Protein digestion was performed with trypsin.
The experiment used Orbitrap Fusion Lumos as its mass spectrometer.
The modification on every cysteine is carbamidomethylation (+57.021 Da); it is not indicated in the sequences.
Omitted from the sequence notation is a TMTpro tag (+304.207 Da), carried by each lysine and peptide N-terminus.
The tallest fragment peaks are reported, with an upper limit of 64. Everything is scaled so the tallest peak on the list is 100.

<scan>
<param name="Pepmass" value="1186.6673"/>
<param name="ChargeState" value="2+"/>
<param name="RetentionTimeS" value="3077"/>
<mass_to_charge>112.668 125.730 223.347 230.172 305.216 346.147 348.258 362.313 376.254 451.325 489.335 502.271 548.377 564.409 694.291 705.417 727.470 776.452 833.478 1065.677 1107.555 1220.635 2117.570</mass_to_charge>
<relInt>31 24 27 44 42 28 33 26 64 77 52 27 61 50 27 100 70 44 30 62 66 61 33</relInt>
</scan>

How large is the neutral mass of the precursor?
Mass (neutral) 2371.320 Da, computed as (m/z − 1.00728) × 2.

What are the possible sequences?
ALTDAGCNLSPLQYIK
Probability: 0.99
Not ruled out: none found

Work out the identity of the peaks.
305.22 [tag ion], 348.26 [a1], 376.25 [b1], 451.33 [y1], 489.34 [b2], 502.27 [internal-PLQY], 564.41 [y2], 705.42 [b4], 727.47 [y3], 776.45 [b5], 833.48 [b6], 1065.68 [y6], 1107.56 [b8], 1220.64 [b9]

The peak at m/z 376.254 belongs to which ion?
The annotation at m/z 376.254 is b1, which stands for the first residue (A), charge 1+.

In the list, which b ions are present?
b1, b2, b4, b5, b6, b8 and b9.

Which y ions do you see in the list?
y1, y2, y3 and y6.

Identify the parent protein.
Sec1 family domain-containing protein 1 (Scfd1, Q8BRF7), residues 476 to 491.